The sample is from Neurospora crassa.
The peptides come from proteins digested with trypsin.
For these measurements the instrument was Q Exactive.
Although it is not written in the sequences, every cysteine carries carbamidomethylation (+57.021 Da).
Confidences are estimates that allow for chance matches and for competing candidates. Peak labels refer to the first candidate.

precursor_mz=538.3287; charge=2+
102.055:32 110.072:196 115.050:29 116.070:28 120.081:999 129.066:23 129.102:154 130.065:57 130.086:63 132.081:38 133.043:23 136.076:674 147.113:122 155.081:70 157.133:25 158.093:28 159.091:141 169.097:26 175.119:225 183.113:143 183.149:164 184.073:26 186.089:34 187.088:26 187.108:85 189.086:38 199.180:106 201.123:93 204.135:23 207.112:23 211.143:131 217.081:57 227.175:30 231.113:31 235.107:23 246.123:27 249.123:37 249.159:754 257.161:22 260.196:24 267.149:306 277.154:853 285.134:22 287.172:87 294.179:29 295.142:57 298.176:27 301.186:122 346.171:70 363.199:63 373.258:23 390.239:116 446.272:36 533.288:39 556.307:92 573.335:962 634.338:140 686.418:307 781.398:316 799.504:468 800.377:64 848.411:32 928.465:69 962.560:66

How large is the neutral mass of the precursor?
The value is 1074.643 Da, the product of (m/z − 1.00728) and 2.

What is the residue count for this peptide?
Residues: 9.

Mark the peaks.
175.12  y1
363.20  y3
573.34  y5
287.17  y5(2+)
686.42  y6
799.50  y7
962.56  y8
277.15  b2
390.24  b3
158.09  y1-17
346.17  y3-17
556.31  y5-17
249.16  a2
183.11  internal IS-18
183.15  internal LP-28
189.09  internal ST
199.18  internal LL-28
201.12  internal IS
211.14  internal LP
227.18  internal LL
298.18  internal PIS
136.08  Y immonium

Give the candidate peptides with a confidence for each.
LYLLPISTR
Reliability: 0.99

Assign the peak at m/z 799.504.
Ion y7 is the peak at m/z 799.504: the last 7 residues (LLPISTR), charge 1+.